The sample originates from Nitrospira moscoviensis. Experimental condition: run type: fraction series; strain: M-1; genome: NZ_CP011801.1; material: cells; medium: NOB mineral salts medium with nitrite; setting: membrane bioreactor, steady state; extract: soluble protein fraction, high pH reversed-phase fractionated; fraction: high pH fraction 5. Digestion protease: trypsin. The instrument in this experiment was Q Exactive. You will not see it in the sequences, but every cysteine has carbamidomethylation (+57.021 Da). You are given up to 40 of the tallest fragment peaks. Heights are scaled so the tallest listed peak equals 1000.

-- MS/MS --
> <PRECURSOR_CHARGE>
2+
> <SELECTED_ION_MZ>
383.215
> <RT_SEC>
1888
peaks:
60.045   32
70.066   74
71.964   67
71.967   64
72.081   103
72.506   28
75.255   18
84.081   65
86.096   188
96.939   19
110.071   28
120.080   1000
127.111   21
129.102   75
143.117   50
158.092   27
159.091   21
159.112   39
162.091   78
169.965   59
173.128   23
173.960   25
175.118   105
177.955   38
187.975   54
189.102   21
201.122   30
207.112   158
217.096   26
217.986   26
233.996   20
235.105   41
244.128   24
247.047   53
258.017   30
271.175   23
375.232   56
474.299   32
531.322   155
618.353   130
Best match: FSGVSLR [0.99]
Modified residues: none; Elemental formula: C34H56N10O10; Calculated mass: 764.4181 Da; Matched intensity: 69%; Backbone bonds with an ion: 5 of 6; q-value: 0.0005; Source protein: Putative NAD-dependent epimerase/dehydratase (NITMOv2_3486, A0A0K2GFZ6); Position in protein: 160-166; Species: Nitrospira moscoviensis; Residues the ladder does not order: S5-L6
Peak assignments:
m/z 60.045: immonium S
m/z 72.081: immonium V
m/z 86.096: immonium L/I
m/z 120.080: immonium F
m/z 158.092: y1-NH3
m/z 173.128: int. SL-CO
m/z 175.118: y1
m/z 201.122: int. SL
m/z 207.112: a2
m/z 217.096: b2-H2O
m/z 235.105: b2
m/z 244.128: int. SGV
m/z 271.175: y2-NH3
m/z 375.232: y3
m/z 474.299: y4
m/z 531.322: y5
m/z 618.353: y6